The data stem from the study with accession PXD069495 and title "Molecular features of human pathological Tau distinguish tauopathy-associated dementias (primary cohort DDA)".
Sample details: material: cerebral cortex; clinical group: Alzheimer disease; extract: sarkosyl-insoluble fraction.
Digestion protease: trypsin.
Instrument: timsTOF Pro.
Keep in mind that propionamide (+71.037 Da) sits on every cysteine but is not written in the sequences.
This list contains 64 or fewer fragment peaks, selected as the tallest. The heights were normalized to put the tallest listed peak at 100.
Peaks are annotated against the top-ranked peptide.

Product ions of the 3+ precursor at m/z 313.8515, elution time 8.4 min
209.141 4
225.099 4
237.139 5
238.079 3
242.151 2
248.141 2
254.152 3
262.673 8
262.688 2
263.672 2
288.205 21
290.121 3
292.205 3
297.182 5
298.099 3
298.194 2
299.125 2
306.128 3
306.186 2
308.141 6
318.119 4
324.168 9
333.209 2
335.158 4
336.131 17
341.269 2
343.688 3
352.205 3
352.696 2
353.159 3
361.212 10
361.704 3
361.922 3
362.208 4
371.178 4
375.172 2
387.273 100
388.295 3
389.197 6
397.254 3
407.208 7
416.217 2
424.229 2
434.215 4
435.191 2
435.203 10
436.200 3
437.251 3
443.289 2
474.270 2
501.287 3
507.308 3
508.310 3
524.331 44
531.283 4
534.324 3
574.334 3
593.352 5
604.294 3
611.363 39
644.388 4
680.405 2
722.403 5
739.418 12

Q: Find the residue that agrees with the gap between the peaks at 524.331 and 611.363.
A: Spacing 87.032 -> serine (S), residue mass 87.032.

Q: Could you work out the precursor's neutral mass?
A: 938.533 Da, calculated as (m/z − 1.00728) × 3.

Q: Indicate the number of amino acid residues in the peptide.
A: The peptide is 8 residues long.

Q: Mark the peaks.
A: 225.099 -> internal SH, 242.151 -> internal IQ, 254.152 -> y4-NH3++, 262.673 -> y4++, 288.205 -> y2+, 297.182 -> y5-H2O++, 306.186 -> y5++, 324.168 -> internal SHV, 353.159 -> internal QSH, 361.212 -> y6-H2O++, 361.704 -> y6-NH3++, 387.273 -> y3+, 416.217 -> b4+, 437.251 -> internal SHVI, 507.308 -> y4-NH3+, 524.331 -> y4+, 593.352 -> y5-H2O+, 611.363 -> y5+, 722.403 -> y6-NH3+, 739.418 -> y6+

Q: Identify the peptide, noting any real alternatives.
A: SIQSHVIR 0.99

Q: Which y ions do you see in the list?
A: y2, y3, y4, y5 and y6.

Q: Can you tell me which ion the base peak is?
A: Ion y3+ is the peak at m/z 387.273: the last 3 residues (VIR), charge 1+.

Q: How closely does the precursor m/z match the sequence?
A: Taking 313.8505 as the calculated m/z, the error equals +3.1 ppm.